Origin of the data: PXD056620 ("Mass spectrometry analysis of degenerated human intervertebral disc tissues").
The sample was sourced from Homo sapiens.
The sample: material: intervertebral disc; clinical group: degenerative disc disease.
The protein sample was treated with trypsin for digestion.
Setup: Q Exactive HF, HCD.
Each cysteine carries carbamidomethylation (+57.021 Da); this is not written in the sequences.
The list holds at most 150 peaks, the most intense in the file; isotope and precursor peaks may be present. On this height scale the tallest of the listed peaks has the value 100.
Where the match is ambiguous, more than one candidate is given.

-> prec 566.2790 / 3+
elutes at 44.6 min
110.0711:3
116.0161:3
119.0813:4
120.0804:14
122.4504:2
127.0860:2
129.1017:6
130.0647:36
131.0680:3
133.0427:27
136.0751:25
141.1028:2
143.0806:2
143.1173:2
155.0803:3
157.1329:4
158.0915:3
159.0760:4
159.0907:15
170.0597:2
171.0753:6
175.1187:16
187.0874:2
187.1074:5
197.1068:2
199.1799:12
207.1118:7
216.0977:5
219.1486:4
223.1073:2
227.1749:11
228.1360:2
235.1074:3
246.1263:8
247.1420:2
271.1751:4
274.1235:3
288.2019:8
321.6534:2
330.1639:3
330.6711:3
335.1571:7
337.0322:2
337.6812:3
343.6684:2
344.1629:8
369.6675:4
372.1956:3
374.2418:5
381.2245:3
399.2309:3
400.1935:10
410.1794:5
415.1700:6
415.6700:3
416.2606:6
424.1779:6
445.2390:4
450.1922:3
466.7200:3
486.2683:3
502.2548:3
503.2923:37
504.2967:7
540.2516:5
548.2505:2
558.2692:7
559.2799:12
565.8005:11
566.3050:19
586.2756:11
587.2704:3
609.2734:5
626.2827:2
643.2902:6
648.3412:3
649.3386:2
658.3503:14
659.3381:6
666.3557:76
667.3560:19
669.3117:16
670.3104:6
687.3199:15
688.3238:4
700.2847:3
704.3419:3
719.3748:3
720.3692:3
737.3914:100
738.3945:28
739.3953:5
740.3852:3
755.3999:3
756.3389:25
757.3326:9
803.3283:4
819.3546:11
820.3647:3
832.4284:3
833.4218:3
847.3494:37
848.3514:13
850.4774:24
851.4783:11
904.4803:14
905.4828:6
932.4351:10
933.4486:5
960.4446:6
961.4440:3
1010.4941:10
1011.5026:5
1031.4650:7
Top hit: GRGEWTCIAYSQLR
Match probability: 0.99
Mods: only the fixed ones; Elemental formula: C73H113N23O22S; Calculated mass: 1695.8151 Da; Precursor mass error: +0.0 ppm; Bonds covered: 10 of 13; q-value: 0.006; Species: Homo sapiens; Observed mass: 1695.815 Da; Order taken from the database: G1-E4
Identified fragments: 133.0427 [imm(C(cam))], 136.0751 [imm(Y)], 158.0915 [y1-NH3], 159.0907 [imm(W)], 175.1187 [y1], 207.1118 [int(AY-CO)], 216.0977 [int(SQ)], 235.1074 [int(AY)], 246.1263 [int(CI-CO)], 271.1751 [y2-NH3], 274.1235 [int(CI)], 288.2019 [y2], 335.1571 [b6-H2O(2+)], 344.1629 [b6(2+)], 372.1956 [a4], 399.2309 [y3-NH3], 400.1935 [b4], 415.1700 [b7-H2O(2+)], 415.6700 [b7-H2O(2+) M+1], 416.2606 [y3], 424.1779 [b7(2+)], 486.2683 [y4-NH3], 503.2923 [y4], 504.2967 [y4 M+1], 586.2756 [b5], 648.3412 [y5-H2O], 666.3557 [y5], 667.3560 [y5 M+1], 669.3117 [b6-H2O], 670.3104 [b6-H2O M+1], 687.3199 [b6], 688.3238 [b6 M+1], 719.3748 [y6-H2O], 720.3692 [y6-NH3], 737.3914 [y6], 738.3945 [y6 M+1], 739.3953 [y6 M+2], 819.3546 [a7], 820.3647 [a7 M+1], 847.3494 [b7], 848.3514 [b7 M+1], 850.4774 [y7], 851.4783 [y7 M+1], 1031.4650 [b9]